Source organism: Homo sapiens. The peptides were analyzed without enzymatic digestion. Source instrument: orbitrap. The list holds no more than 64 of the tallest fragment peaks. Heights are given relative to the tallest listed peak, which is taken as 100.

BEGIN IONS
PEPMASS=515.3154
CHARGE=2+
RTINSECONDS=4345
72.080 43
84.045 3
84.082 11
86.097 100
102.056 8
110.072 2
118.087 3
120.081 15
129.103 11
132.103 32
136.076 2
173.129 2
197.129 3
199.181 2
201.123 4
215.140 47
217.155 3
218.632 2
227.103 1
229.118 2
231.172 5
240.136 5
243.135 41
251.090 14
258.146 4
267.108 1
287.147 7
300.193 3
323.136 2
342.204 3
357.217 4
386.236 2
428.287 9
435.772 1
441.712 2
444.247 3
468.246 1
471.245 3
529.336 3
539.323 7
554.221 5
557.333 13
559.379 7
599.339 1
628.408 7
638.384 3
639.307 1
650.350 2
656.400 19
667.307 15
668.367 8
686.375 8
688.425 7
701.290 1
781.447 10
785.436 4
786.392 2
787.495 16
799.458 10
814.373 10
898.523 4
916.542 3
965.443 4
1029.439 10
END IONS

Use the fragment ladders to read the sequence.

At charge 2+, a precursor m/z of 515.3154 gives a neutral mass of 1028.616 Da.

Stepping through the y ions from the C-terminus, beginning from water plus a proton (19.018):
y1 132.103: +113.085 = L/I
y2 231.172: +99.069 = V
y ion 559.379: +328.207 = an open gap
y ion 688.425: +129.046 = E
y ion 787.495: +99.070 = V
y ion 916.542: +129.047 = E
What is left from the last y ion to MH+: 113.08 = L/I

The b ladder begins at 1.007 (a proton) and is read from the N-terminus:
b2 243.135: +242.128 = possibly E + L/I, or K + N
b3 342.204: +99.069 = V
b4 471.245: +129.041 = E
b5 599.339: +128.094 = K
b6 686.375: +87.036 = S
b7 799.458: +113.083 = L/I
b8 898.523: +99.065 = V
End of the b ladder to MH+ - H2O: 113.09 = L/I

We match the spectrum to LEVEKSLVL, calculated mass 1028.612 Da. Note that the steps do not separate L from I.

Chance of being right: 99%
Fragment ions:
  132.103 y1
  231.172 y2
  559.379 y5
  688.425 y6
  787.495 y7
  916.542 y8
  243.135 b2
  342.204 b3
  471.245 b4
  599.339 b5
  686.375 b6
  799.458 b7
  898.523 b8
  668.367 b6-18
  781.447 b7-18
  215.140 a2
  173.129 internal SL-28
  201.123 internal SL
  229.118 internal EV
  240.136 internal EK-18
  258.146 internal EK
  300.193 internal SLV
  357.217 internal VEK
  428.287 internal KSLV
  444.247 internal VEKS
  72.080 immonium V
  84.045 immonium E-18
  84.082 immonium K-17
  86.097 immonium L/I
  102.056 immonium E